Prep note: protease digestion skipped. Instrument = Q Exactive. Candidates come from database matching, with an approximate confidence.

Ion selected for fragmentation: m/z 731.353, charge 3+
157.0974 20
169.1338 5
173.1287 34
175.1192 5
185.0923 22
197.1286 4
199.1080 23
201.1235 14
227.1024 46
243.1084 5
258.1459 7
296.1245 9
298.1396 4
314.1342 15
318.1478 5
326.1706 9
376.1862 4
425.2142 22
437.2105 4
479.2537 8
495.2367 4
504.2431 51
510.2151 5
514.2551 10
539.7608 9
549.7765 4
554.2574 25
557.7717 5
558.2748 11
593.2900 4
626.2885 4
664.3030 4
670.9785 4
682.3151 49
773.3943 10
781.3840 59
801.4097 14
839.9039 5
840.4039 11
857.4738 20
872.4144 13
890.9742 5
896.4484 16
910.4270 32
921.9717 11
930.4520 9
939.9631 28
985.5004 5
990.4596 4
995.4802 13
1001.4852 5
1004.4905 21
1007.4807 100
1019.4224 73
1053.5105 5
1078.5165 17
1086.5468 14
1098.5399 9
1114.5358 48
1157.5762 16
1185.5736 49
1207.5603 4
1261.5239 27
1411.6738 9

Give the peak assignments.
175.1192 = y1, 425.2142 = y3, 554.2574 = y4, 682.3151 = y5, 781.3840 = y6, 910.4270 = y7, 1007.4807 = y8, 504.2431 = y8++, 1078.5165 = y9, 539.7608 = y9++, 1207.5603 = y10, 839.9039 = y14++, 896.4484 = y15++, 939.9631 = y16++, 1004.4905 = y17++, 185.0923 = b2, 314.1342 = b3, 514.2551 = b5, 872.4144 = b8, 985.5004 = b9, 1114.5358 = b10, 557.7717 = b10++, 1185.5736 = b11, 593.2900 = b11++, 1411.6738 = b13, 664.3030 = y5-H2O, 990.4596 = y8-NH3, 495.2367 = y8-H2O++, 995.4802 = y17-H2O++, 296.1245 = b3-H2O, 157.0974 = a2, 1086.5468 = a10, 1157.5762 = a11, 173.1287 = int(SL-CO), 199.1080 = int(PE-CO), 201.1235 = int(SL), 227.1024 = int(PE), 298.1396 = int(EAP), 326.1706 = int(PEV)

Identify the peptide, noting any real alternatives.
SPESLSRDLEAPEVQESYR
Estimated confidence: very high

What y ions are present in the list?
y1, y3, y4, y5, y6, y7, y8, y9, y10, y14, y15, y16 and y17.